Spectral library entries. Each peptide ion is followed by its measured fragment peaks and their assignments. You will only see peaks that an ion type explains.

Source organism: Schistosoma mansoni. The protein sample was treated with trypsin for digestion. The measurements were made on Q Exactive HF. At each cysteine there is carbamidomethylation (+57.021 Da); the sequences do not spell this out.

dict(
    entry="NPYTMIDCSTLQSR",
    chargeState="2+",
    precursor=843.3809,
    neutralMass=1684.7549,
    mass=[136.0756, 175.1182, 184.1077, 195.0755, 212.1019, 262.1503, 357.1534, 358.1386, 375.1650, 458.2020, 604.3361, 851.3992, 966.4280, 1079.5115, 1210.5544, 1311.6062, 1474.6711],
    RelativeIntensity=[75, 8, 7, 9, 13, 7, 5, 26, 8, 11, 7, 54, 93, 100, 66, 94, 12],
    ann=["immonium Y", "y1", "a2", "b2-NH3", "b2", "y2", "b3-H2O", "b3-NH3", "b3", "b4-H2O", "y5", "y7", "y8", "y9", "y10", "y11", "y12"]
)
Match probability: 0.98